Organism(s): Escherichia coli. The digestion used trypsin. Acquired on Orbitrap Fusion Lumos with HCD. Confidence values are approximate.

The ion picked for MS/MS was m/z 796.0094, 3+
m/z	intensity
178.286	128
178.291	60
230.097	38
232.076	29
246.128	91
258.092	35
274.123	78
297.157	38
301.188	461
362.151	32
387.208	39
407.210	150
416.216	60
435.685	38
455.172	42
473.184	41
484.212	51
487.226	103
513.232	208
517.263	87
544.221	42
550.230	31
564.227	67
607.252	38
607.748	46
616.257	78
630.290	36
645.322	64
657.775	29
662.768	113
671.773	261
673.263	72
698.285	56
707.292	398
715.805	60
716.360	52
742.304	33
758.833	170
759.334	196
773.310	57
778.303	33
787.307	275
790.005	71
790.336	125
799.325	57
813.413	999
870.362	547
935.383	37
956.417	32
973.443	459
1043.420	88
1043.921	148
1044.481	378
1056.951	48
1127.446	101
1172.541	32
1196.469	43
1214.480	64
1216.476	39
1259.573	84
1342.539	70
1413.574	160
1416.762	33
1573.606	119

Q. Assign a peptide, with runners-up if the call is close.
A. C[Carbamidomethyl]LLC[Carbamidomethyl]HDAPC[Carbamidomethyl]SQAC[Carbamidomethyl]PAQTDPGK
Confidence in the match: almost certain
Also possible: none found

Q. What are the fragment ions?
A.
mz,ion
813.41,y8
870.36,b7
301.19,y3
973.44,y9
707.29,b12++
1044.48,y10
787.31,b13++
671.77,b11++
513.23,internal PAQTD
759.33,y14++ M+1
758.83,y14++
1413.57,b12
407.21,y8++
1043.92,b18++ M+1
790.34,precursor-NH3+++
1573.61,b13
662.77,b11-H2O++
487.23,y9++
1127.45,b9
246.13,a2
1043.42,b18++
517.26,y5
1259.57,y12
274.12,b2
790.01,precursor-H2O+++
1342.54,b11
564.23,b9++
1214.48,b10
645.32,y6
416.22,y4
799.33,b6
698.29,b12-H2O++
716.36,y7
484.21,b8++
1056.95,y19++
607.75,b10++
1196.47,b10-H2O
544.22,internal PC[Carbamidomethyl]SQA
473.18,internal PC[Carbamidomethyl]SQ
387.21,b3
230.10,internal PC[Carbamidomethyl]-CO
435.69,b7++
297.16,internal PAQ
935.38,b16++
630.29,y12++
258.09,internal PC[Carbamidomethyl]
778.30,b13-H2O++
956.42,y9-NH3
1172.54,y11
232.08,internal AC[Carbamidomethyl]